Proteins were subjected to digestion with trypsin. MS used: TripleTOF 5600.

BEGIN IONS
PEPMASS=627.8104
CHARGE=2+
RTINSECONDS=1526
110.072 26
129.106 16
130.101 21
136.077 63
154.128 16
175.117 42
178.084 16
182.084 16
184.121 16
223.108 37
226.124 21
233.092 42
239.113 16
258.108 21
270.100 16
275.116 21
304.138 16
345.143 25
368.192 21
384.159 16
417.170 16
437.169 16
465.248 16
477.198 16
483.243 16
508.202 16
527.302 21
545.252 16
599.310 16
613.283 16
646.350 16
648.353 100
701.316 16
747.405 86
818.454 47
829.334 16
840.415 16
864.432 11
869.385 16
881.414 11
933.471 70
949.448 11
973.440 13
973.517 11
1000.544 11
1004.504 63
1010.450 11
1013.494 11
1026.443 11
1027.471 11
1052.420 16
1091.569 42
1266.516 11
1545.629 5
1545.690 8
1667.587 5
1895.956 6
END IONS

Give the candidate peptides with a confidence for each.
YSADAVC(cam)TVLR
Reliability: 0.99

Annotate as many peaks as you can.
136.077 immonium Y; 175.117 y1; 223.108 a2; 233.092 b2-H2O; 258.108 internal ADA; 437.169 b4; 508.202 b5; 648.353 y5; 747.405 y6; 818.454 y7; 933.471 y8; 1004.504 y9; 1091.569 y10